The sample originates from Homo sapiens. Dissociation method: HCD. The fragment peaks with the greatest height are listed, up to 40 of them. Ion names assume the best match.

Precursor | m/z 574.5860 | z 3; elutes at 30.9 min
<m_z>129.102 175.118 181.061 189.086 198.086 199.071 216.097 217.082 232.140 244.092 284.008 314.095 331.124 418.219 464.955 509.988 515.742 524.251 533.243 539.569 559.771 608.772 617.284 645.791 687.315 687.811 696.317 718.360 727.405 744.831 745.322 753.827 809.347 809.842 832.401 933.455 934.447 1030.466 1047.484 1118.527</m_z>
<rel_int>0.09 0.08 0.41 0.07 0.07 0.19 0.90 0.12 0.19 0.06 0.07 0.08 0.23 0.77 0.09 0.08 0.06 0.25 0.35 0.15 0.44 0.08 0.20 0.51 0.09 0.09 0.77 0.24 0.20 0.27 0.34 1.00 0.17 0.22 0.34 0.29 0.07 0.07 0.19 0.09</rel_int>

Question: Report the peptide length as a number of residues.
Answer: The peptide has 16 residues.

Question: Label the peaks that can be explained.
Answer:
y1 +R 175.118
y2 +G 232.140
y3 +W 418.219
y4 +D 533.243
y6 +GK 718.360
y7 +N 832.401
y8 +T 933.455
y9 +N 1047.484
y9^2 524.251
y10 +A 1118.527
y10^2 559.771
y11^2 +D 617.284
y12^2 +G 645.791
y13^2 +T 696.317
y14^2 +D 753.827
b2 +SQ 216.097
b3 +D 331.124
y9-17 1030.466
y9-17^2 515.742
y11-17^2 608.772
y13-18^2 687.315
y13-17^2 687.811
y14-18^2 744.831
y14-17^2 745.322
y15-17^2 809.347
b2-18 198.086
b2-17 199.071
b3-17 314.095
int(DT-28) 189.086
int(DT) 217.082
int(QD) 244.092
y15-17^2 iso1 809.842

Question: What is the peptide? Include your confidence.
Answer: SQDTGDANTNGKDWGR [secure]

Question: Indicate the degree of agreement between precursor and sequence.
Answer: The theoretical value, m/z 574.5873, yields a relative error of -2.3 ppm.

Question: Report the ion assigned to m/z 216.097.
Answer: The identity of the m/z 216.097 peak is b2: the first 2 residues (SQ), charge 1+.

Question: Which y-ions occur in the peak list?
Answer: y1, y2, y3, y4, y6, y7, y8, y9, y10, y11, y12, y13 and y14.